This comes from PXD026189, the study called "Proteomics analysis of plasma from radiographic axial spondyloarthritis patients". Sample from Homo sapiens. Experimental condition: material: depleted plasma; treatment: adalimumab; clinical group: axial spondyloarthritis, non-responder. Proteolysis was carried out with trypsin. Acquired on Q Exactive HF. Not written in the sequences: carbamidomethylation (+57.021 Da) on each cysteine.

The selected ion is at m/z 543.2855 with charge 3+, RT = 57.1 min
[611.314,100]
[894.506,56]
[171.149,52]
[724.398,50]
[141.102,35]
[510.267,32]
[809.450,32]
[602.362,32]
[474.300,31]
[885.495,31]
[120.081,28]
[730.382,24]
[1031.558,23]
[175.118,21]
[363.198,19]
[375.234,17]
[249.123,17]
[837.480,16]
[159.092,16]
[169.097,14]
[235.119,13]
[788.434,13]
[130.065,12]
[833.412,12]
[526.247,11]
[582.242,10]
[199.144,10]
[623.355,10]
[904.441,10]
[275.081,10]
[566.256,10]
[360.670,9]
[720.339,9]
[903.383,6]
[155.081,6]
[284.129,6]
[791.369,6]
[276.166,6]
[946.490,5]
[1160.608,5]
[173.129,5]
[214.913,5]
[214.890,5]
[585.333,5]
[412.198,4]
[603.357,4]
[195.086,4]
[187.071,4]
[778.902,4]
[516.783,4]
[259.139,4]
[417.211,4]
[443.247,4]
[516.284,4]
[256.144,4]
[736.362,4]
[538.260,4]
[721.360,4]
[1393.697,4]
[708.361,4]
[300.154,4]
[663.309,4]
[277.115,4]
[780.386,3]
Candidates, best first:
- APGELEHGLITFSTR 0.99
Modified residues: none; Monoisotopic mass: 1626.8366 Da; Precursor mass error: -1.2 ppm; Backbone bonds with an ion: 12 of 14; From protein: Mannan-binding lectin serine protease 1 (MASP1, P48740); Residues: 369-383; Protein's organism: Homo sapiens
Explained peaks: imm. F (120.08), a(2) (141.10), int(PG) (155.08), b(2) (169.10), y(1) (175.12), int(GE) (187.07), int(HG) (195.09), int(TF) (249.12), y(2)-NH3 (259.14), y(2) (276.17), int(GEL) (300.15), y(3) (363.20), y(4) (510.27), y(9)++ (516.28), y(9)++ 13C (516.78), int(PGELE) (526.25), y(5) (611.31), int(PGELEH) (663.31), y(6) (724.40), y(13)++ (730.38), y(14)++ (778.90), b(8) (791.37), y(7) (837.48), y(8) (894.51), b(9) (904.44), y(9) (1031.56), y(10) (1160.61)